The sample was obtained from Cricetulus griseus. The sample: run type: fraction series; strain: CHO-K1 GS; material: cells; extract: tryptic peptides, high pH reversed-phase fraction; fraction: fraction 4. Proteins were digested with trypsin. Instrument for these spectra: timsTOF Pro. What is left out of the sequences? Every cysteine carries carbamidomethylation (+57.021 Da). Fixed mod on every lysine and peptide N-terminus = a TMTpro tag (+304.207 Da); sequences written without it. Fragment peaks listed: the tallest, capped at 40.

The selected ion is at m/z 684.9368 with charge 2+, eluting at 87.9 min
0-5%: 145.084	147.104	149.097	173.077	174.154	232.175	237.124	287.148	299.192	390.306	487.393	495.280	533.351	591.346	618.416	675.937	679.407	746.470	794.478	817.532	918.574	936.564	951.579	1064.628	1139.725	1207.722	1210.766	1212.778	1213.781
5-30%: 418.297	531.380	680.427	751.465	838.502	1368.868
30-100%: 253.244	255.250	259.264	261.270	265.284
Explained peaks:
390.31 a1
418.30 b1
531.38 b2
618.42 b3
675.94 precursor-H2O(2+)
680.43 y4
746.47 b5
751.47 y5
838.50 y6
918.57 b7
951.58 y7
1368.87 precursor
Shortlist:
1. LLSAGATK - 0.90
Modified residues: only the fixed ones | Molecular formula: C49[13C]14H111N11[15N]4O17 | Calculated monoisotopic mass: 1367.8633 Da | Error: -3.1 ppm | Share of listed intensity explained: 15% | Source protein: Ribose-phosphate pyrophosphokinase 2 (Prps2, A0A9J7JS90) | Species: Cricetulus griseus | Stretches of unproven order: A6-T7